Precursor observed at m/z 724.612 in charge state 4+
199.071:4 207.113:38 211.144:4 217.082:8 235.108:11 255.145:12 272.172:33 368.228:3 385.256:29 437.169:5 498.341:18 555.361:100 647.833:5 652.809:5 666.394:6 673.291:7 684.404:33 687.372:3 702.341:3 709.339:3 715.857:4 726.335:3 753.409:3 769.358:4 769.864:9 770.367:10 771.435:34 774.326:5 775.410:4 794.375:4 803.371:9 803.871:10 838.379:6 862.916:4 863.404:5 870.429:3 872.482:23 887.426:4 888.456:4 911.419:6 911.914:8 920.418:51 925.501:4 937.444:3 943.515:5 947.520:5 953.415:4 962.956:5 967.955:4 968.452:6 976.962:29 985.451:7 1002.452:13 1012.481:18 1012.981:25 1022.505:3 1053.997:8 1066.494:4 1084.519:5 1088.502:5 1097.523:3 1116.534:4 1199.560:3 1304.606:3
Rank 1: SFSDVHTIDLGTHQWDLATSEGLLPR (confidence 0.99)
Calculated monoisotopic mass: 2894.4199 Da
Bonds covered: 15 of 25
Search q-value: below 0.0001
From protein: Rab9 effector protein with kelch motifs (RABEPK, Q5EA50)
Order not fixed by the main ion series: S1-F2, S3-D4, V5-H6, T7-I8, L10-Q14, W15-D16, P25-R26
Peak identities: int. SE-H2O at 199.071, a_2 at 207.113, int. LP at 211.144, int. SE at 217.082, b_2 at 235.108, y_2-NH3 at 255.145, y_2 at 272.172, y_3-NH3 at 368.228, y_3 at 385.256, b_4 at 437.169, y_4 at 498.341, y_5 at 555.361, y_6-H2O at 666.394, b_6 at 673.291, y_6 at 684.404, b_14^2 at 769.864, b_14^2 13C at 770.367, y_7 at 771.435, y_8 at 872.482, b_8 at 887.426, b_16-H2O^2 at 911.419, b_16-NH3^2 at 911.914, b_16^2 at 920.418, y_9-H2O at 925.501, y_9 at 943.515, b_17-H2O^2 at 967.955, b_17-NH3^2 at 968.452, b_17^2 at 976.962, b_9 at 1002.452, b_18^2 at 1012.481, b_18^2 13C at 1012.981, b_19-H2O^2 at 1053.997, b_10-H2O at 1097.523, b_22^2 at 1199.560

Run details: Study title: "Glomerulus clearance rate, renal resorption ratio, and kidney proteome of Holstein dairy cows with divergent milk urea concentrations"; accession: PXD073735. The sample comes from Bos taurus. Sample conditions: strain: German Holstein; material: kidney cortex and medulla; medium: total mixed ration, 15% crude protein. Proteins were digested with trypsin. Acquired on Q Exactive HF.